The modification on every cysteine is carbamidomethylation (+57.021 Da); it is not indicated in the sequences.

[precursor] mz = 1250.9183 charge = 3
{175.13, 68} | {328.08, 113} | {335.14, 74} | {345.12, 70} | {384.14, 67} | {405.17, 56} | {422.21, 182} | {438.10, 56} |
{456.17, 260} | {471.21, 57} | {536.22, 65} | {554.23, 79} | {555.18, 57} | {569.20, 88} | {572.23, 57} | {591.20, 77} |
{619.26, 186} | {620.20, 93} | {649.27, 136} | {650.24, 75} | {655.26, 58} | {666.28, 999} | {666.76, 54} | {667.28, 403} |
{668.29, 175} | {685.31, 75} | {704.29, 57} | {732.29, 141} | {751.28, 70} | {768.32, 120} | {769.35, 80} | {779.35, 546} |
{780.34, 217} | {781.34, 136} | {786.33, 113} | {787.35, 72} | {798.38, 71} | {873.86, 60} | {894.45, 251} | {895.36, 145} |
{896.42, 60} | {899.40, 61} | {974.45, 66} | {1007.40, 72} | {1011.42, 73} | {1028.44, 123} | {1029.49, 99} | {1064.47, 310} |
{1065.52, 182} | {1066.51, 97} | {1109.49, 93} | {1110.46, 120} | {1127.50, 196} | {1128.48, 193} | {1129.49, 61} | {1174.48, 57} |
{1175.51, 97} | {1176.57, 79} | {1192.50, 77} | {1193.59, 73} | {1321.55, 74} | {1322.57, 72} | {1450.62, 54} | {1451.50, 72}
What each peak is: y1 +R at 175.13, y2 +C at 335.14, y3 +S at 422.21, y4 +F at 569.20, y5 +P at 666.28, y6 +L at 779.35, y7 +D at 894.45, y8 +L at 1007.40, y9 +G at 1064.47, y10 +Q at 1192.50, y11 +E at 1321.55, y12 +E at 1450.62, b6 at 572.23, b8 +TI at 786.33, b9 +I at 899.40, b10 +E at 1028.44, b11 +V at 1127.50, y3-NH3 at 405.17, y5-NH3 at 649.27, y10-H2O at 1174.48, y10-NH3 at 1175.51, b6-H2O at 554.23, b7-H2O at 655.26, b8-H2O at 768.32, b10-NH3 at 1011.42, b11-H2O at 1109.49, b11-NH3 at 1110.46, y5-NH3 isotope at 650.24, y6 isotope at 780.34, b8 isotope at 787.35, y7 isotope at 895.36, b10 isotope at 1029.49, y9 isotope at 1065.52, y10-NH3 isotope at 1176.57, y10 isotope at 1193.59
Sequence: TPDGNSTIIEVPDDQYILEEAEEQGLDLPFSCR
Probability: 0.99
Calculated monoisotopic mass: 3749.7254 Da
Error: +2.0 ppm
Intensity explained: 63%
Source protein: Ferredoxin (2Fe-2S) (Tery_0916, Q117K9)
Position in protein: 10-42
Species: Trichodesmium erythraeum
Measured neutral mass: 3749.733 Da
Order not shown by the fragments: T1-S6, T7-I8, P12-A21

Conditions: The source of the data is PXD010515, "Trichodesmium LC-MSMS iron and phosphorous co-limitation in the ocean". Sample from Trichodesmium erythraeum IMS101. Experimental condition: strain: IMS101. The digesting enzyme was trypsin. Mass spectrometer: Orbitrap Fusion. Expect fragment mass errors of up to 0.5 m/z.